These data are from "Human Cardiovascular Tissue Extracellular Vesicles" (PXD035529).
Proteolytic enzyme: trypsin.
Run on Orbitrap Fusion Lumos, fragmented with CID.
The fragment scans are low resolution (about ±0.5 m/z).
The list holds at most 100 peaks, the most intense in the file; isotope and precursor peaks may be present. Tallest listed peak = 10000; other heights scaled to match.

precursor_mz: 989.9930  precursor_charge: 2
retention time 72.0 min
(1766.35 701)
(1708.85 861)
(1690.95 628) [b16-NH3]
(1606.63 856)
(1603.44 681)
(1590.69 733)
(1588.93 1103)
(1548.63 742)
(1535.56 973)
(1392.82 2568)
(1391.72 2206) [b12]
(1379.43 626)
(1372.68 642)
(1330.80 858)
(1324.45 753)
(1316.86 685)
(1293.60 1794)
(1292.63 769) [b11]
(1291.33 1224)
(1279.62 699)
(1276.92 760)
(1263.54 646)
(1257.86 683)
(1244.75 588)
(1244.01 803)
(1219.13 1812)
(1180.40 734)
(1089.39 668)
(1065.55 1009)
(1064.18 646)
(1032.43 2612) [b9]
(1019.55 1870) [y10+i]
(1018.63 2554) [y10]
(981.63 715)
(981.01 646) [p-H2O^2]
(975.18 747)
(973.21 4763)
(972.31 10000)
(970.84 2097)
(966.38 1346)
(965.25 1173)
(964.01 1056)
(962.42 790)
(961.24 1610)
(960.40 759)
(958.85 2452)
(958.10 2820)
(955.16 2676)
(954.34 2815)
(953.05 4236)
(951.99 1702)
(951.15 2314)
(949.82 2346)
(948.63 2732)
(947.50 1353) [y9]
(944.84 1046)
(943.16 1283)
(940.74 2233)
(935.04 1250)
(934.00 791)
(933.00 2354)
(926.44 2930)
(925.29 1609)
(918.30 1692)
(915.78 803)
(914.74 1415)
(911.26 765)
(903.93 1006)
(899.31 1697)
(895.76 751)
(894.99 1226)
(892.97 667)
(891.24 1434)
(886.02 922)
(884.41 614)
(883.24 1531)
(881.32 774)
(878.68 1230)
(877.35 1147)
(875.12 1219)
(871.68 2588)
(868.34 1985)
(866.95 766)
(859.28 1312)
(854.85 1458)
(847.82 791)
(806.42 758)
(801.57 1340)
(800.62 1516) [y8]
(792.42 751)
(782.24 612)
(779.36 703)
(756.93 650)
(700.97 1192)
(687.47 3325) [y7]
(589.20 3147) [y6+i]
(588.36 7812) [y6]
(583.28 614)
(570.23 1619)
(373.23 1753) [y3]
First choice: LLEM(+15.99)EEQ(+0.98)AAFLVGSATPR
Probability correct: 0.95
Monoisotopic mass: 1977.9717 Da; Precursor error: -0.1 ppm; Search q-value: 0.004; Protein: Amine oxidase [copper-containing] 3 (AOC3, Q16853); Residues: 568-585; Taxon: Homo sapiens; Observed mass: 1977.971 Da